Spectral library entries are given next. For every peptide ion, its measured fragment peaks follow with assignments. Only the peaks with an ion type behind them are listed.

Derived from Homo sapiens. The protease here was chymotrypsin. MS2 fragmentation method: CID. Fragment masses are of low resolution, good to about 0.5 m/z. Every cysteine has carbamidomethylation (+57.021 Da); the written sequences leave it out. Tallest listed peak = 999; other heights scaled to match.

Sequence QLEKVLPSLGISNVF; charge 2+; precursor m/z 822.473
'466.27': 48 <y4>;
'471.30': 68 <a4>;
'581.38': 73 <b5-NH3>;
'582.36': 34 <b5-NH3 isotope>;
'598.38': 69 <b5>;
'636.36': 90 <y6>;
'637.32': 41 <y6 isotope>;
'690.57': 113 <b13(2+)>;
'693.44': 84 <b6-H2O>;
'694.45': 379 <b6-NH3>;
'695.44': 191 <b6-NH3 isotope>;
'711.46': 731 <b6>;
'712.44': 387 <b6 isotope>;
'739.92': 439 <b14(2+)>;
'749.43': 50 <y7>;
'808.48': 50 <b7>;
'813.46': 160 <prec-H2O(2+)>;
'916.50': 47 <y9-NH3>;
'917.50': 34 <y9-NH3 isotope>;
'933.53': 999 <y9>;
'934.51': 726 <y9 isotope>;
'991.60': 64 <b9-NH3>;
'992.57': 50 <b9-NH3 isotope>;
'1008.63': 144 <b9>;
'1046.59': 147 <y10>;
'1161.69': 47 <b11-NH3>;
'1162.67': 39 <b11-NH3 isotope>;
'1178.69': 110 <b11>
Chance of being right: 0.99